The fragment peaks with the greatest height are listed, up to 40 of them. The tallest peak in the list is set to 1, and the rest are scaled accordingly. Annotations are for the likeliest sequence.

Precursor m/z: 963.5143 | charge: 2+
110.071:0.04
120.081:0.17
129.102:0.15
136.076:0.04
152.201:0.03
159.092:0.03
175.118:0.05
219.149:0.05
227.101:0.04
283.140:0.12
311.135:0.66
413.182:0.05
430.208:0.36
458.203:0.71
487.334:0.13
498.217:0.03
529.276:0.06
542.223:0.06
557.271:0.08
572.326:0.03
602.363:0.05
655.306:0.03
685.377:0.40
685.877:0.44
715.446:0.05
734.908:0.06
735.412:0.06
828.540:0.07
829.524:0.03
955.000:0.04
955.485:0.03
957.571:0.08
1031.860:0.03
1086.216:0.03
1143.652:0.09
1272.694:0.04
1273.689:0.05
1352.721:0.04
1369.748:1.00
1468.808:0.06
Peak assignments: 120.081 imm. F; 159.092 imm. W; 175.118 y1; 227.101 internal-PE; 283.140 a4; 311.135 b4; 413.182 internal-PEW; 430.208 a5; 458.203 b5; 487.334 y4; 529.276 a6; 542.223 internal-PEWE; 557.271 b6; 572.326 y9^2; 602.363 y5; 655.306 internal-PEWEL; 685.377 y11^2; 685.877 y11^2 13C; 715.446 y6; 734.908 y12^2; 735.412 y12^2 13C; 955.000 precursor-NH3^2; 957.571 y8; 1143.652 y9; 1272.694 y10; 1273.689 y10 13C; 1352.721 y11-NH3; 1369.748 y11; 1468.808 y12
Possible sequences: {"(-17.03)-QAGAFVPEWELLDKAIR": 0.99}
Precursor mass error: +4.9 ppm | Intensity explained: 90% | Protein: 2-dehydropantoate 2-reductase (Amuc_1859, B2UN62) | Precursor neutral mass: 1925.014 Da | Residues whose order the peaks leave open: Q1-A4, E10-L11, K14-I16

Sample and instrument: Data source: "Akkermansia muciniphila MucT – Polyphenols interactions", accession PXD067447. The biological source of the sample is Akkermansia muciniphila ATCC BAA-835. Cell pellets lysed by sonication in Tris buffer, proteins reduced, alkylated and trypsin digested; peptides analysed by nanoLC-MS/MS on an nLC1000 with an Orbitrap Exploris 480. The proteins had been digested by trypsin. The instrument was Orbitrap Exploris 480, and the fragmentation method was HCD.